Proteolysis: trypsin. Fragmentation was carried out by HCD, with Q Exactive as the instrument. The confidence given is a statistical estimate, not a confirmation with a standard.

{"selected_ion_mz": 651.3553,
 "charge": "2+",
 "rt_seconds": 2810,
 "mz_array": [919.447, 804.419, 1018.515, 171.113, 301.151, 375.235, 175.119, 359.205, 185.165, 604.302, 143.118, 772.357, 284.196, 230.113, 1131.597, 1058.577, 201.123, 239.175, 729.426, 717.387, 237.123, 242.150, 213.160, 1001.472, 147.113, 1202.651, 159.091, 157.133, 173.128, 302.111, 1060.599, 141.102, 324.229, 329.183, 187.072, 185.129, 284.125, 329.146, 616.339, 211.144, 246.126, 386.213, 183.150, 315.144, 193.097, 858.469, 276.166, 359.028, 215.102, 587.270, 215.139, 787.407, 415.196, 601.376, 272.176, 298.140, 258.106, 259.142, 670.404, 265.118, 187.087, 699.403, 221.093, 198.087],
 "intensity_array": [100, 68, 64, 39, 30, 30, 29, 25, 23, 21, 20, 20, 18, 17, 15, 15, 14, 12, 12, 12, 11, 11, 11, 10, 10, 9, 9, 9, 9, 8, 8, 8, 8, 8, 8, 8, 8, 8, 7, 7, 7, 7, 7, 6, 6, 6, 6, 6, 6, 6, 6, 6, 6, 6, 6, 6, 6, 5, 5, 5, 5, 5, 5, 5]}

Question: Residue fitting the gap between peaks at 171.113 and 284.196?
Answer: The residue mass of leucine or isoleucine (L/I) is 113.084, which matches the gap of 113.083.

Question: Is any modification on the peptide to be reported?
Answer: No.

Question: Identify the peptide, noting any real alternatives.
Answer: VAIVDSINDVTR
Conf.: confident

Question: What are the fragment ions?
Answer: 919.447 y8 | 804.419 y7 | 1018.515 y9 | 171.113 b2 | 375.235 y3 | 175.119 y1 | 185.165 internal-IV-CO | 604.302 y5 | 143.118 a2 | 284.196 b3 | 1131.597 y10 | 201.123 internal-SI | 717.387 y6 | 213.160 internal-IV | 157.133 internal-AI-CO | 173.128 internal-SI-CO | 185.129 internal-AI | 329.146 internal-NDV | 276.166 y2 | 215.102 internal-VD | 259.142 y2-NH3